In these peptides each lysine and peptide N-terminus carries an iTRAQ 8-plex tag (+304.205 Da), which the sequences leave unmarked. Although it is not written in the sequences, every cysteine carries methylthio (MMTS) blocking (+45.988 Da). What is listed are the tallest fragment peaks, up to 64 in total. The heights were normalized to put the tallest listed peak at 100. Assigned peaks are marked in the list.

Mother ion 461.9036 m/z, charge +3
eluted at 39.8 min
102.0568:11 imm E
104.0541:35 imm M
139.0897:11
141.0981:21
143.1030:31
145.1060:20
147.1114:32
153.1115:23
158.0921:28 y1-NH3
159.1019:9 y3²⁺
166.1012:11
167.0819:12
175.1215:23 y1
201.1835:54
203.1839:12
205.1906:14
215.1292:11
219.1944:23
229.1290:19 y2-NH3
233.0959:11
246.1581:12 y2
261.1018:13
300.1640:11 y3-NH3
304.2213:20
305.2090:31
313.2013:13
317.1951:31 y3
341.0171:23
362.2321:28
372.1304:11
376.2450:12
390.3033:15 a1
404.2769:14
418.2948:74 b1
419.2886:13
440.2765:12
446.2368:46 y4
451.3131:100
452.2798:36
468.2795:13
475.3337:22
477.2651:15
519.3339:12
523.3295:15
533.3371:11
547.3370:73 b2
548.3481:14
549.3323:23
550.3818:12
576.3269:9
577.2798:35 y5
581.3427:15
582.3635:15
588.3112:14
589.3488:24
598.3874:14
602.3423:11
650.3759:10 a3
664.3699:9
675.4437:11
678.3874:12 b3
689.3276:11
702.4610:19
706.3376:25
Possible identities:
#1 LEMEMEAAR (99%)
Elemental formula: C50[13C]7H98N15[15N]O19S2
Monoisotopic mass: 1382.6841 Da
Precursor error: +3.5 ppm
Explained intensity: 33%
Bonds covered: 8 of 8
Protein: Non-POU domain-containing octamer-binding protein (NONO, Q15233)
Residues: 296-304
Order not fixed by the main ion series: none

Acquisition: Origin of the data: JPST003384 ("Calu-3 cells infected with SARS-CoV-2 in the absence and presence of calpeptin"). The sample comes from Homo sapiens. Sample conditions: strain: Calu-3; material: cells. Digestion was done with trypsin. Analysis was carried out on TripleTOF 5600.